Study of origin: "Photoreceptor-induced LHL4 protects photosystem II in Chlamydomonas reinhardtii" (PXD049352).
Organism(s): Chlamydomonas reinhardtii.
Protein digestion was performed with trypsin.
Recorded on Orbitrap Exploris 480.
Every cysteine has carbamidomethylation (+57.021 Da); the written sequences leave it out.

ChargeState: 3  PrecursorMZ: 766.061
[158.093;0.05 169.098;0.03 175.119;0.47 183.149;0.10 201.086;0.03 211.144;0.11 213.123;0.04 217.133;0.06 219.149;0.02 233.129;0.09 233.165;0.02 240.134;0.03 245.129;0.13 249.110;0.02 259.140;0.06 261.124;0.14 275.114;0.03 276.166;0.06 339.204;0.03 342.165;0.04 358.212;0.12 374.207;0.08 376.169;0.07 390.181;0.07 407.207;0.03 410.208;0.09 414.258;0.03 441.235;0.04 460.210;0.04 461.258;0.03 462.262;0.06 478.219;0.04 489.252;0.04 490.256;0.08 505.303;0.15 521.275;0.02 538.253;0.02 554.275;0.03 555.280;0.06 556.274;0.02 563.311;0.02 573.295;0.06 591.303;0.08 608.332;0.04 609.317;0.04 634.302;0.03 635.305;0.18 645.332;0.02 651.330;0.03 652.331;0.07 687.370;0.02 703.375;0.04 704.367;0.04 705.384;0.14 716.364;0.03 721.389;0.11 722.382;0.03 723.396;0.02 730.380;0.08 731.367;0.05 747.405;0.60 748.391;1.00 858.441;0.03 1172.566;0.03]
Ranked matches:
  [Acetyl]-VAEVVAPTTTLGDAAAAAANDAVR (confidence 40%)
Identified fragments: 158.09 (y1-NH3); 175.12 (y1); 213.12 (b2); 342.17 (b3); 441.24 (b4); 645.33 (y6); 716.36 (y7); 858.44 (y9); 1172.57 (y13)